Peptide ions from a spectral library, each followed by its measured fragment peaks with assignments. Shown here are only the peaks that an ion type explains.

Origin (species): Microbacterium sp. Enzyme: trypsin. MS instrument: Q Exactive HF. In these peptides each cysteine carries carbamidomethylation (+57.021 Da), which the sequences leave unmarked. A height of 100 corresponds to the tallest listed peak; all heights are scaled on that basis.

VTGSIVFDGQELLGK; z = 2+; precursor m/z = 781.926
120.081 / 27 F immonium
129.102 / 51 y1-H2O+
130.087 / 31 y1-NH3+
147.113 / 27 y1+
173.129 / 89 a2+
183.114 / 15 b2-H2O+
201.123 / 97 b2+
204.135 / 75 y2+
228.098 / 27 internal TGS-H2O
240.134 / 100 b3-H2O+
246.109 / 14 internal TGS
258.146 / 38 b3+
315.131 / 9 internal GQE
317.220 / 29 y3+
327.166 / 67 b4-H2O+
345.177 / 50 b4+
359.192 / 16 internal TGSI
430.310 / 11 y4+
440.251 / 38 b5-H2O+
458.264 / 35 b5+
559.342 / 13 y5+
744.426 / 36 y7+
859.450 / 35 y8+
1006.527 / 69 y9+
1105.591 / 62 y10+
Probability correct: 99%

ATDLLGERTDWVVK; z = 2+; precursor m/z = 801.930
129.102 / 70 y1-H2O+
130.086 / 47 y1-NH3+
147.113 / 100 y1+
155.082 / 16 b2-H2O+
159.092 / 34 W immonium
228.171 / 8 y2-H2O+
246.181 / 86 y2+
270.108 / 17 b3-H2O+
288.120 / 43 b3+
373.208 / 8 a4+
401.204 / 22 b4+
531.330 / 19 y4+
1072.525 / 83 b10+
1089.579 / 29 y9+
1202.651 / 6 y10+
1258.610 / 54 b11+
1357.671 / 84 b12+
1428.747 / 14 a13+
1456.734 / 34 b13+
Probability correct: 99%